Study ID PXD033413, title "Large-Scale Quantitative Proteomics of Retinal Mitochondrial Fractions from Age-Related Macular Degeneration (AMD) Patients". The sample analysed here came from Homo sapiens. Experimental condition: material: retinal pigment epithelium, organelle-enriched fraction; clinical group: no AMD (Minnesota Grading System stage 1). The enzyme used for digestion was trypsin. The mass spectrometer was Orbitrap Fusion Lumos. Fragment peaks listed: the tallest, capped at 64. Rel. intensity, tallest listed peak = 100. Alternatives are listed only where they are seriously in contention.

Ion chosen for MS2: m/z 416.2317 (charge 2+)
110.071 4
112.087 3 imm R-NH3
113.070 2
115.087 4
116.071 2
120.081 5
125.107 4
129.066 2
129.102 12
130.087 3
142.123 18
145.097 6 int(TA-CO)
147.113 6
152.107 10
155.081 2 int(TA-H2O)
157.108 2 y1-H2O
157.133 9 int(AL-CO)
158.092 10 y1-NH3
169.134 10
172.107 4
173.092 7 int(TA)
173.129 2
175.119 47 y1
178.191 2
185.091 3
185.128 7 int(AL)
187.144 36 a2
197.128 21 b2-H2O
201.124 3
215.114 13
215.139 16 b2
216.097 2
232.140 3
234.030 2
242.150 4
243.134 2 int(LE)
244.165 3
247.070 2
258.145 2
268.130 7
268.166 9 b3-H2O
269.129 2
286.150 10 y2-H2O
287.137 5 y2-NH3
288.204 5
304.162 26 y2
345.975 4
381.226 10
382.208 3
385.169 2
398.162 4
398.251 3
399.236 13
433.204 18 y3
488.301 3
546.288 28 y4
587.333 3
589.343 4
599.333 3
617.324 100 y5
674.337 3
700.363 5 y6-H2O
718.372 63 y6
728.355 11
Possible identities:
1. LTALEER (prob. 50%)
2. ITALEER (prob. 50%)
Leucine and isoleucine cannot be told apart here.
Observed mass: 830.449 Da